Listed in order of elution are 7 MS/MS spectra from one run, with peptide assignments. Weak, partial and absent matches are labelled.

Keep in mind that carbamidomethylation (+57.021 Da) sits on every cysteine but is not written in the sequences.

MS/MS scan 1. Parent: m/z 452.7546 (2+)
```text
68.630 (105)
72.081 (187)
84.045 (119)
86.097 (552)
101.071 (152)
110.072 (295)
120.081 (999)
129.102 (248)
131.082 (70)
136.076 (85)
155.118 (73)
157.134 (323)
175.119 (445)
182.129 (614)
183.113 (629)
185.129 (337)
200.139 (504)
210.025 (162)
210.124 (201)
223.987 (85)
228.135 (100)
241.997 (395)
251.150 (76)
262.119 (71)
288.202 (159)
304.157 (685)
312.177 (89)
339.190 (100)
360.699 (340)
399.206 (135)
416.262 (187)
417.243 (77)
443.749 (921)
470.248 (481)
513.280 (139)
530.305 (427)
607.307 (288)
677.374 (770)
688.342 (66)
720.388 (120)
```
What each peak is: 175.119 y1 +R, 288.202 y2 +I, 416.262 y3 +Q, 530.305 y4 +N, 677.374 y5 +F, 339.190 y5++, 228.135 b2 +QV, 513.280 y4-NH3, 210.124 b2-H2O, 101.071 a1, 200.139 a2, 443.749 prec-H2O++, 262.119 internal-FN, 72.081 imm(V), 84.045 imm(Q-NH3), 86.097 imm(L/I), 120.081 imm(F)
Top hit: QVFNQIR
Reliability: almost certain, 99%
Also possible: none

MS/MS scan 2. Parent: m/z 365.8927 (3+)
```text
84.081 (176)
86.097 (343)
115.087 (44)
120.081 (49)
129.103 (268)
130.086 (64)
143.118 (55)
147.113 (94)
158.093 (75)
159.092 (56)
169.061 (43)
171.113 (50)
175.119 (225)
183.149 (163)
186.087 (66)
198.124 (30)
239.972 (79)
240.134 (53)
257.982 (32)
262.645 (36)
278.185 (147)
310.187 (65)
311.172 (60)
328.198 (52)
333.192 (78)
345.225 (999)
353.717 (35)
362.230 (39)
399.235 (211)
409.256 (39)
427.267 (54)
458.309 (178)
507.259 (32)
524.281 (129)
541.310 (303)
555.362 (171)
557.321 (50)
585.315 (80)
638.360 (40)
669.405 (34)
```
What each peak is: 175.119 y1 +R, 345.225 y3 +GL, 458.309 y4 +I, 555.362 y5 +P, 278.185 y5++, 669.405 y6 +N, 186.087 b2 +GQ, 427.267 b4 +KI, 541.310 b5 +N, 638.360 b6 +P, 328.198 y3-NH3, 169.061 b2-NH3, 409.256 b4-H2O, 524.281 b5-NH3, 262.645 b5-NH3++, 311.172 b6-NH3++, 158.093 a2, 143.118 internal-IG-CO, 171.113 internal-IG, 84.081 imm(K-NH3), 86.097 imm(L/I)
Top hit: GQKINPIGLR
Reliability: almost certain, 99%
Also possible: none

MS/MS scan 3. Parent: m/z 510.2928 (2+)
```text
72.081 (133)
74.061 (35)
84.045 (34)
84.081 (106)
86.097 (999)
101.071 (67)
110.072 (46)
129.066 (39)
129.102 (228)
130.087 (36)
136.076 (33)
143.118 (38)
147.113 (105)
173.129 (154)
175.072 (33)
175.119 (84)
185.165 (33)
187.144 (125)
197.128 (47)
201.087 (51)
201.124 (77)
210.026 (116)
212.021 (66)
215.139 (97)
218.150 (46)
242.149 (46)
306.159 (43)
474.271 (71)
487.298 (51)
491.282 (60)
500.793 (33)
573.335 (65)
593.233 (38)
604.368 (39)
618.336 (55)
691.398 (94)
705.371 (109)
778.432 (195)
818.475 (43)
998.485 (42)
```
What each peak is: 147.113 y1 +K, 218.150 y2 +A, 491.282 y5 +SSV, 604.368 y6 +L, 691.398 y7 +S, 778.432 y8 +S, 129.066 b2 +GA, 242.149 b3 +L, 129.102 y1-H2O, 130.087 y1-NH3, 201.124 y2-NH3, 101.071 a2, 175.072 internal-SS, 72.081 imm(V), 84.081 imm(K-NH3), 86.097 imm(L/I)
Top hit: GALSSLSSVAK
Reliability: almost certain, 99%
Also possible: none

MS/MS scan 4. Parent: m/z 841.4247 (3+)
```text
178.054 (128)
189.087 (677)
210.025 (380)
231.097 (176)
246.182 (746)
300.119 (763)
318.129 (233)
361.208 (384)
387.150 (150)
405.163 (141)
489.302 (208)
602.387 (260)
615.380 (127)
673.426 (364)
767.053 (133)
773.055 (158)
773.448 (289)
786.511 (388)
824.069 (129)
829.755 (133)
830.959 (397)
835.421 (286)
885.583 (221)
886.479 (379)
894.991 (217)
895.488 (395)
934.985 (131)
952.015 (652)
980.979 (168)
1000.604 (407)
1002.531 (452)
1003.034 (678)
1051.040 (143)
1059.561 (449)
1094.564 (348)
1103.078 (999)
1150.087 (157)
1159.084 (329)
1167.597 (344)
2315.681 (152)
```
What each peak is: 246.182 y2 +VK, 361.208 y3 +D, 489.302 y4 +K, 602.387 y5 +L, 673.426 y6 +A, 786.511 y7 +I, 885.583 y8 +V, 1000.604 y9 +D, 615.380 y11++ +TK, 773.448 y14++ +TNT, 830.959 y15++ +D, 894.991 y16++ +Q, 952.015 y17++ +N, 1002.531 y18++ +T, 1059.561 y19++ +N, 1103.078 y20++ +S, 1167.597 y21++ +E, 189.087 b2 +ST, 318.129 b3 +E, 405.163 b4 +S, 886.479 y16-NH3++, 1051.040 y19-NH3++, 1094.564 y20-NH3++, 1159.084 y21-NH3++, 300.119 b3-H2O, 387.150 b4-H2O, 835.421 prec-H2O+++, 231.097 internal-TE, 895.488 y16++ 13C, 1003.034 y18++ 13C
Top hit: STESNTNQDTNTTKDVIALKDVK
Reliability: almost certain, 99%
Also possible: none

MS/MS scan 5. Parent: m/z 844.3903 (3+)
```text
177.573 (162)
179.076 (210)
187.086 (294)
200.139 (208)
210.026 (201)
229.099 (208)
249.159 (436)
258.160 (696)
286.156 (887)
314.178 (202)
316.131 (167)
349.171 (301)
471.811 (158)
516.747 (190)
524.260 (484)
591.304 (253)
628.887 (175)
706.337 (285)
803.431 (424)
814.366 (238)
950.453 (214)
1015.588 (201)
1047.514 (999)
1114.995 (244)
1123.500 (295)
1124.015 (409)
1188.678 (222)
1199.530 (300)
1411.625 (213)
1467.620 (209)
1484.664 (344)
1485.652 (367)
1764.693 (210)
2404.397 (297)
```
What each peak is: 349.171 y3 +DSK, 591.304 y5 +NK, 706.337 y6 +D, 950.453 y8 +MI, 1047.514 y9 +P, 524.260 y9++, 1123.500 y20++, 286.156 b2 +VW, 1484.664 b13, 1114.995 y20-NH3++, 1467.620 b13-NH3, 258.160 a2, 229.099 internal-PM, 316.131 internal-WE
Top hit: VWEASGHLNNFNDPMIDNKDSK
Reliability: highly likely, 90%
Also possible: none

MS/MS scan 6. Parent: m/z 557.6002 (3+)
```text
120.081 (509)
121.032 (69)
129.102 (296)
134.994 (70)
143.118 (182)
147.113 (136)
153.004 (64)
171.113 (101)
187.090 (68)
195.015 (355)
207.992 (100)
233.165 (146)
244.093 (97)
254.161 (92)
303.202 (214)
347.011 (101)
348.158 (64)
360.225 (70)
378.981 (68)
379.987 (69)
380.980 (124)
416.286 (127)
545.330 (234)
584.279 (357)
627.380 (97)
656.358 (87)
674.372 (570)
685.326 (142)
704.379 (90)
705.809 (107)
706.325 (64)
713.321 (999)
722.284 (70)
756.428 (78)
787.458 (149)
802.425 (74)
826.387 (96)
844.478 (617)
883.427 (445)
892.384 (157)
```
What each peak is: 722.284 y6, 892.384 y8 +AV, 584.279 y10++ +FK, 705.809 y12++ +DQ, 233.165 a2, 120.081 imm(F)
Top hit: FLDQFKAVEDRGDM
Reliability: highly likely, 90%
Also possible: none
Apparently also in the isolation window: RPNTDELGLEELGVK, charge 3, m/z 557.30; its peaks: 147.113 y1, 254.161 b2, 303.202 y3, 416.286 y4, 545.330 y5, 674.372 y6, 713.321 b6, 787.458 y7, 844.478 y8, 883.427 b8

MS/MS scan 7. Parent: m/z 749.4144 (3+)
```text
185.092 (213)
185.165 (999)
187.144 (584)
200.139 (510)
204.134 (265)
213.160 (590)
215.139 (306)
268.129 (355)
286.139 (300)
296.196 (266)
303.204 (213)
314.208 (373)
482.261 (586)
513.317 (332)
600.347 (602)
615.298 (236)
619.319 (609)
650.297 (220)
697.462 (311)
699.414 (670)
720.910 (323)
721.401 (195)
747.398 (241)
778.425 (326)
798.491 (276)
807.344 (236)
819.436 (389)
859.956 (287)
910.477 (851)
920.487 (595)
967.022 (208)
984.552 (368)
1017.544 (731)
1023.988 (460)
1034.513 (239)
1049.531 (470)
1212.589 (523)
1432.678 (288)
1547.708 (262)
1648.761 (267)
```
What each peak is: 204.134 y2 +GK, 303.204 y3 +V, 697.462 y7, 720.910 y14++, 213.160 b2 +LV, 314.208 b3 +T, 296.196 b3-H2O, 185.165 a2
Top hit: LVTITYNGKDKDEAPIALVGK isolated at M+1
Reliability: more likely than not, 80%
Also possible: none
Apparently also in the isolation window: AKPSTLTDGYYETSIHSFTK, charge 3, m/z 749.37; its peaks: 200.139 b2, 482.261 y4, 619.319 y5, 819.436 y7, 920.487 y8, 1034.513 b10, 1049.531 y9, 1212.589 y10, 1432.678 y12, 1547.708 y13, 1648.761 y14

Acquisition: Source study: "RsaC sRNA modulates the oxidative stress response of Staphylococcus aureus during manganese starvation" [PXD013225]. In terms of species, the sample is from Staphylococcus aureus. The study examines how the atypical small RNA RsaC of Staphylococcus aureus controls the oxidative stress response, manganese import and nutritional immunity. Label-free proteomics compared cytoplasmic proteins of tested strains grown for 6 h in BHI or in manganese-depleted (chelex-treated) BHI with or without added MnCl2. Cytoplasmic protein extracts from cells grown 6 h, trypsin digestion, label-free spectral count nanoLC-MS/MS (TripleTOF 5600 or Q Exactive), in triplicate. Sample conditions: material: cytoplasmic proteins; method: label-free nanoLC-MS/MS. The protease used was trypsin.